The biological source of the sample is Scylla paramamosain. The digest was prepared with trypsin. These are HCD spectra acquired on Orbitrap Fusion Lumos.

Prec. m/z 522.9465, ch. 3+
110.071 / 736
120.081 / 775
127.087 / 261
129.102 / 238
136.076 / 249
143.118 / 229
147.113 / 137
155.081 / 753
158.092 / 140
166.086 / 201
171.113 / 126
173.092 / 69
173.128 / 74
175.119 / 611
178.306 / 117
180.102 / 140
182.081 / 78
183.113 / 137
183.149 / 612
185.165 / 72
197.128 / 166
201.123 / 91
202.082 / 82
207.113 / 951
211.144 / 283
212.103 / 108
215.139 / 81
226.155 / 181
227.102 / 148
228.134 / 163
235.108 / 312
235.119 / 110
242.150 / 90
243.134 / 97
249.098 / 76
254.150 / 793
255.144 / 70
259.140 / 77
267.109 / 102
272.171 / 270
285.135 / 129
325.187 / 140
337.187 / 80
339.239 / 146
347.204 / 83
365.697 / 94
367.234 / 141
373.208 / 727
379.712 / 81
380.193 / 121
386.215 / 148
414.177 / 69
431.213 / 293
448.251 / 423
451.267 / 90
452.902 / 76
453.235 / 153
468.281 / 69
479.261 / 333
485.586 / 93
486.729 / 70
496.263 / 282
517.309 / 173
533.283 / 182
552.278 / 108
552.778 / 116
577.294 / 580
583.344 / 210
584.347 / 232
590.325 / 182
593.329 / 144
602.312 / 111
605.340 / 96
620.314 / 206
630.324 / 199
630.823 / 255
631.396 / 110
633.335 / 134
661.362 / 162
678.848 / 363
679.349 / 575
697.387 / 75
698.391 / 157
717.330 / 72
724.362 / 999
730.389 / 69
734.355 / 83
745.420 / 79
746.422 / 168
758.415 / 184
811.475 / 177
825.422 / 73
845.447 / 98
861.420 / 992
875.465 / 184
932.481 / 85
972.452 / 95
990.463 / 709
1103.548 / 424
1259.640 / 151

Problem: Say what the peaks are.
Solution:
y6: 724.362
y7: 861.420
internal PGV: 254.150
F immonium: 120.081
H immonium: 110.071
y8: 990.463
a2: 183.149
y1: 175.119
y5: 577.294
y12 2+ 13C: 679.349
y9: 1103.548
y4: 448.251
y12 2+: 678.848
internal VLEH: 479.261
y7 2+: 431.213
b2: 211.144
y11 2+ 13C: 630.823
y11 2+: 630.324
y11: 1259.640
internal PPGVLE: 593.329
internal PGVL: 367.234
y1-NH3: 158.092
internal PGVLEH: 633.335
internal LEH: 380.193
y9 2+ 13C: 552.778
y9 2+: 552.278
y8-H2O: 972.452
y3: 347.204
y2-NH3: 259.140
y12 3+: 452.902
y8-H2O 2+: 486.729
internal EHF: 414.177

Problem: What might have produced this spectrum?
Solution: LPPGVLEHFETATR (confidence 0.99)